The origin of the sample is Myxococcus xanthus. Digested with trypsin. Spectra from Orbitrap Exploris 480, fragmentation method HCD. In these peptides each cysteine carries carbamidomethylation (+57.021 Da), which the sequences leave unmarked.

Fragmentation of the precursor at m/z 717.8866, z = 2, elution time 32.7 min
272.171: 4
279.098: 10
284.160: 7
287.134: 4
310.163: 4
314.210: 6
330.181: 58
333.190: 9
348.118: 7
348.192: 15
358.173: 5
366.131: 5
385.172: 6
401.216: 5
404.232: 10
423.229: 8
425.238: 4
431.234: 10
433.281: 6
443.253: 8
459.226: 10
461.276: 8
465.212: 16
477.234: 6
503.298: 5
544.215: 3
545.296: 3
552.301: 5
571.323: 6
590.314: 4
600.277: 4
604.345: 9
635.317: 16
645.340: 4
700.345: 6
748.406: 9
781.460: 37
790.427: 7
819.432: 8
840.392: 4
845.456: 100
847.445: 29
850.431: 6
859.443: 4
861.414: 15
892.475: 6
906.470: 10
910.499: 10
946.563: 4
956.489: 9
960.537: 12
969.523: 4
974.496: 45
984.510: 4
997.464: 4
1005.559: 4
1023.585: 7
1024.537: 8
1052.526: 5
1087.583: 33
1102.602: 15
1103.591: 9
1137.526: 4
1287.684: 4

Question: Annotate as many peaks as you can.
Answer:
y_9 845.456
b_3-H2O 330.181
y_10 974.496
y_9-CH4SO 781.460
y_11 1087.583
y_7 635.317
y_5 465.212
b_3 348.192
y_10-CH4SO 910.499
y_10-H2O 956.489
y_8 748.406
y_9(2+) 423.229
b_4 461.276
y_11-CH4SO 1023.585
a_4 433.281
internal SIL 314.210
y_7-CH4SO 571.323
y_5-CH4SO 401.216
y_13 1287.684
b_5 590.314

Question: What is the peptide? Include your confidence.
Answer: FSILEPLGIGGM[+15.9949]GK - 0.99
Another precursor seems to contribute: YDSAPATDGSGTALGWTVAWK (3+), giving b_2 279.098, y_2 333.190, b_3 366.131, y_4 503.298, y_5 604.345, y_6 790.427, y_7 847.445